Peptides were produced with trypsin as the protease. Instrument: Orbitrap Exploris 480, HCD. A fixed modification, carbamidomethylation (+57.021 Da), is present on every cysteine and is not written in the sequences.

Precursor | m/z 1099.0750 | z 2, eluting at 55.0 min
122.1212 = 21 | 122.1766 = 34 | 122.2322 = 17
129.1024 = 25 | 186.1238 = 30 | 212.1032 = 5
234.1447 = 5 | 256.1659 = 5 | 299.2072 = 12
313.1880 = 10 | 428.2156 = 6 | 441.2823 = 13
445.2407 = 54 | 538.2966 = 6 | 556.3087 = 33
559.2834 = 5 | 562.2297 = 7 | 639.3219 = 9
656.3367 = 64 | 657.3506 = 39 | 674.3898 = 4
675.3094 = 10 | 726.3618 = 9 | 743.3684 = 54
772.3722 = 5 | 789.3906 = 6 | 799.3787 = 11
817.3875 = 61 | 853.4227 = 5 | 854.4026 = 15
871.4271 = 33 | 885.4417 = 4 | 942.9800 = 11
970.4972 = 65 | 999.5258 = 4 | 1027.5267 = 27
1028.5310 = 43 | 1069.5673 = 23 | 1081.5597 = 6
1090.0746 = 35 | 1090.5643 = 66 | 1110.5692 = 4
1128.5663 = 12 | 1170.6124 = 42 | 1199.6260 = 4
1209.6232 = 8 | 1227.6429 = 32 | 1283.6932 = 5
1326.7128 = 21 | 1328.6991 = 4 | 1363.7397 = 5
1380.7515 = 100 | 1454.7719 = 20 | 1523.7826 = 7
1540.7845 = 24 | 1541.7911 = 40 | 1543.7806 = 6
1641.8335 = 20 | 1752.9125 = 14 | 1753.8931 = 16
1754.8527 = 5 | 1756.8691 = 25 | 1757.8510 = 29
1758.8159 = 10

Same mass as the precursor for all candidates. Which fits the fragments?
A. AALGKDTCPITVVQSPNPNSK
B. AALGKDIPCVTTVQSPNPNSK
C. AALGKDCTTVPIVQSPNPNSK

A, namely AALGKDTCPITVVQSPNPNSK. Matching b and y ions: 28 for A, 19 for B and 21 for C.

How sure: 99%
Annotated peaks: 1380.75 = y13, 1090.56 = parent-NH3++, 970.50 = y9, 656.34 = y6, 817.39 = b8, 445.24 = y4, 743.37 = y7, 1170.61 = y11, 1541.79 = b15, 657.35 = b7, 1090.07 = parent-H2O++, 556.31 = b6, 871.43 = y8, 1227.64 = b12, 186.12 = GK internal, 1027.53 = b10, 1756.87 = y16, 129.10 = y1-H2O, 1540.78 = y14, 1069.57 = y10, 1326.71 = b13, 1454.77 = b14, 1641.83 = y15, 854.40 = y8-NH3, 1752.91 = b17, 441.28 = b5, 1128.57 = b11, 299.21 = LGK internal, 942.98 = y17++, 799.38 = b8-H2O, 313.19 = b4, 1209.62 = b12-H2O, 1523.78 = b15-H2O, 789.39 = a8, 538.30 = b6-H2O, 428.22 = y4-NH3, 1283.69 = y12, 234.14 = y2, 256.17 = b3, 212.10 = PN internal, 559.28 = y5, 853.42 = y8-H2O, 1110.57 = b11-H2O, 999.53 = a10